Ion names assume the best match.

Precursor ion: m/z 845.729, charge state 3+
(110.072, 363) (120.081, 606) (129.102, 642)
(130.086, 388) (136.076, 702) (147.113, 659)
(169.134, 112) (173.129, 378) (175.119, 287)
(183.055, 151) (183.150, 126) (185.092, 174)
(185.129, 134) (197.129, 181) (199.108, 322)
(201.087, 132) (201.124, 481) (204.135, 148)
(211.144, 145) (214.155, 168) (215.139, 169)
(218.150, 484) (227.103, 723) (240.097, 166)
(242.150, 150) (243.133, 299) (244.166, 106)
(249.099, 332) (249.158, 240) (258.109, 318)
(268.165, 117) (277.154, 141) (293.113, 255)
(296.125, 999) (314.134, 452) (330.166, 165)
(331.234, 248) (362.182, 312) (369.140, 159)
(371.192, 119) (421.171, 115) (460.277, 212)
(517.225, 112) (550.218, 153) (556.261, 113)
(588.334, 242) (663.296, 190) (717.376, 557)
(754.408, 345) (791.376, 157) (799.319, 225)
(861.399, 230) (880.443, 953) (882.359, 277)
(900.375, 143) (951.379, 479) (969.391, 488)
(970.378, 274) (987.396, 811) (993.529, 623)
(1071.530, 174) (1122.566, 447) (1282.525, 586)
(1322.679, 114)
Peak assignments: SPE-H2O internal = 296.125; y7 = 880.443; b10 = 987.396; PE internal = 227.103; imm Y = 136.076; y1 = 147.113; y1-H2O = 129.102; y8 = 993.529; imm F = 120.081; b13-H2O = 1282.525; y6 = 717.376; b10-H2O = 969.391; y2 = 218.150; y2-NH3 = 201.124; SPE internal = 314.134; y9 = 1122.566; y1-NH3 = 130.086; imm H = 110.072; PE-CO internal = 199.108; EQ internal = 258.109; LE internal = 243.133; b9-H2O = 882.359; b10-NH3 = 970.378; YE internal = 293.113; y3 = 331.234; y5 = 588.334; LY-CO internal = 249.158; b8 = 799.319; y4 = 460.277; SP internal = 185.092; LE-CO internal = 215.139; EQ-H2O internal = 240.097; ESL internal = 330.166; YEQE internal = 550.218; b9 = 900.375; LY internal = 277.154; LA internal = 185.129; QEL internal = 371.192; YEQ internal = 421.171; y11 = 1322.679; PESLE internal = 556.261; b4 = 517.225
Hits:
#1 FMTHGN[Ammonia-loss]GATSPESLELYEQELAK (0.70)
Neutral mass: 2534.165 Da

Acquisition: The study's record names Spodoptera frugiperda and Trichoplusia ni. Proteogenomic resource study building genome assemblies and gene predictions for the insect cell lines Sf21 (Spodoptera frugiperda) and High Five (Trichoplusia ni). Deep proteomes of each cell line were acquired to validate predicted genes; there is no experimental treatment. Experimental condition: strain: Sf21; material: cells; extract: tryptic peptides, high pH reversed-phase prefractionated; method: MaxQuant Andromeda peak list, HCD FTMS. Digestion enzyme: trypsin. These are deconvoluted peaks, so an ion of higher charge, the precursor included, can appear at its 1+ m/z.